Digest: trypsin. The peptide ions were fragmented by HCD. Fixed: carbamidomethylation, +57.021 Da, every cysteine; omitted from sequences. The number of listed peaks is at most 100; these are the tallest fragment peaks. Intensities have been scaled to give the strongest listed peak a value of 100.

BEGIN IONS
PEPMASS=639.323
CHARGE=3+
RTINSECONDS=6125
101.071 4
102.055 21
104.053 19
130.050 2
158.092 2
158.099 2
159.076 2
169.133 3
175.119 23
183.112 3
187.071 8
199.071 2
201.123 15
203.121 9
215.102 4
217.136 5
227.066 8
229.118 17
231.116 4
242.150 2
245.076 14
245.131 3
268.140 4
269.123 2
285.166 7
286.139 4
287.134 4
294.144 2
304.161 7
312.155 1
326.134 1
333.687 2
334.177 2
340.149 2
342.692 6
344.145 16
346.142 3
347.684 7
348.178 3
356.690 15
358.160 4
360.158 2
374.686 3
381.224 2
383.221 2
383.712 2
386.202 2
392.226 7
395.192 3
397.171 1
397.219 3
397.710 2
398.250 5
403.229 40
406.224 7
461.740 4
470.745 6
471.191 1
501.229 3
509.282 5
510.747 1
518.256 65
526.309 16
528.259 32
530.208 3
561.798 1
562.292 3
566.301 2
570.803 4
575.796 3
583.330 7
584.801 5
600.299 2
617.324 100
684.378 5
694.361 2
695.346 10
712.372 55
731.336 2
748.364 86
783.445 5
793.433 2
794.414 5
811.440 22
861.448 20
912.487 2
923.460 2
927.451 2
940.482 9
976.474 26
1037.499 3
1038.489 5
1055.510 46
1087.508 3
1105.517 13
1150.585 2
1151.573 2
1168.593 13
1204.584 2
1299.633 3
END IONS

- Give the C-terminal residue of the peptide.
  R (arginine).

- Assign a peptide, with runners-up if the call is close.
  QRLQGEVEDLMVDVER (99%)

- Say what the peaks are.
  101.07 a(1); 102.06 imm. E; 104.05 imm. M; 158.09 y(1)-NH3; 159.08 int(GE-CO); 175.12 y(1); 187.07 int(GE); 201.12 int(EV-CO); 203.12 int(MV-CO); 215.10 int(VD); 217.14 int(LM-CO); 227.07 int(ED-H2O); 229.12 int(EV); 231.12 int(MV); 242.15 int(LQ); 245.08 int(ED); 245.13 int(LM); 268.14 b(2)-NH3; 285.17 b(2); 286.14 int(GEV); 287.13 y(2)-NH3; 304.16 y(2); 326.13 int(VED-H2O); 340.15 int(EVE-H2O); 344.15 int(VED); 346.14 int(MVD); 347.68 b(6)-H2O++; 348.18 b(6)-NH3++; 356.69 b(6)++; 358.16 int(EVE); 360.16 int(DLM); 374.69 y(6)++; 381.22 b(3)-NH3; 386.20 y(3)-NH3; 397.22 b(7)-H2O++; 397.71 b(7)-NH3++; 398.25 b(3); 403.23 y(3); 406.22 b(7)++; 461.74 b(8)-H2O++; 470.75 b(8)++; 501.23 y(4)-NH3; 509.28 b(4)-NH3; 518.26 y(4); 526.31 b(4); 528.26 b(9)++; 566.30 b(5)-NH3; 575.80 b(10)-H2O++; 583.33 b(5); 584.80 b(10)++; 600.30 y(5)-NH3; 617.32 y(5); 684.38 a(6); 694.36 b(6)-H2O; 695.35 b(6)-NH3; 712.37 b(6); 731.34 y(6)-NH3; 748.36 y(6); 783.45 a(7); 793.43 b(7)-H2O; 794.41 b(7)-NH3; 811.44 b(7); 861.45 y(7); 912.49 a(8); 923.46 b(8)-NH3; 940.48 b(8); 976.47 y(8); 1037.50 b(9)-H2O; 1038.49 b(9)-NH3; 1055.51 b(9); 1087.51 y(9)-H2O; 1105.52 y(9); 1150.59 b(10)-H2O; 1151.57 b(10)-NH3; 1168.59 b(10); 1204.58 y(10); 1299.63 b(11)

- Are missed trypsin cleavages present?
  The sequence shows 1: after R2.

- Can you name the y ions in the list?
  y1, y2, y3, y4, y5, y6, y7, y8, y9 and y10.

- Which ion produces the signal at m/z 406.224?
  The peak at m/z 406.224 is b(7)++: the first 7 residues (QRLQGEV), charge 2+.

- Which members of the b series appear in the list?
  b2, b3, b4, b5, b6, b7, b8, b9, b10 and b11.